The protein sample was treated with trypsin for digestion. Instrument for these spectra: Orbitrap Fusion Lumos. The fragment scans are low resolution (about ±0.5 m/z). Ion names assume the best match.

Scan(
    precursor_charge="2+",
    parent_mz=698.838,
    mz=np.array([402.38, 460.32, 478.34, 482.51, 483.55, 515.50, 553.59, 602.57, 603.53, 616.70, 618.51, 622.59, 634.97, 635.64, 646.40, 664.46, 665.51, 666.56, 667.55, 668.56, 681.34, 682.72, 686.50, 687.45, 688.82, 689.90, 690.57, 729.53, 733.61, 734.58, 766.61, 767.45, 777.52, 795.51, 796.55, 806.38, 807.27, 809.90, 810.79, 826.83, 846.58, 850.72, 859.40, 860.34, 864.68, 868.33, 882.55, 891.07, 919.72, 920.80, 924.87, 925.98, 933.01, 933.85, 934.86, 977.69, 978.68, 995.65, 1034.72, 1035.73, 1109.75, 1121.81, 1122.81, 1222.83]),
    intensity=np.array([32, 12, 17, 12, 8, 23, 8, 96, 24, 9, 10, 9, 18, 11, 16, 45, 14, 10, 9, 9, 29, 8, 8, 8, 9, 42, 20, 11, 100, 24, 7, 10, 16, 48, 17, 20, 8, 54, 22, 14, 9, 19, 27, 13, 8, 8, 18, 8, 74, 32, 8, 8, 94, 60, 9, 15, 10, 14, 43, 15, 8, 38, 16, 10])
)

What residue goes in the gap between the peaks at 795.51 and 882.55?
Between the peaks lies a gap of 87.04, matching serine (S), for which the residue mass is 87.03.

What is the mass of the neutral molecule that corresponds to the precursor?
1395.661 Da, the result of (m/z minus 1.00728) times 2.

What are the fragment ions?
- 402.38: y(3) +NLR
- 515.50: y(4) +L
- 602.57: y(5) +S
- 733.61: y(6) +M
- 919.72: y(7) +W
- 1034.72: y(8) +D
- 1121.81: y(9) +S
- 634.97: y(10)²⁺ +F
- 478.34: b(5)
- 664.46: b(6) +W
- 795.51: b(7) +M
- 882.55: b(8) +S
- 995.65: b(9) +L
- 1109.75: b(10) +N
- 1222.83: b(11) +L
- 460.32: b(5)-H2O
- 646.40: b(6)-H2O
- 777.52: b(7)-H2O
- 977.69: b(9)-H2O
- 689.90: prec-H2O²⁺
- 603.53: y(5) isotope
- 665.51: b(6) isotope
- 734.58: y(6) isotope
- 796.55: b(7) isotope
- 920.80: y(7) isotope
- 978.68: b(9)-H2O isotope
- 1035.73: y(8) isotope
- 1122.81: y(9) isotope

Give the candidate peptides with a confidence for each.
1. AGFSDWMSLNLR, very high

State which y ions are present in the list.
y3, y4, y5, y6, y7, y8, y9 and y10.

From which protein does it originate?
Acid phosphatase (SELMODRAFT_144839, D8R8T3), residues 253 to 264; it is shared, with other genes numbering 1.

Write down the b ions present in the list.
b5, b6, b7, b8, b9, b10 and b11.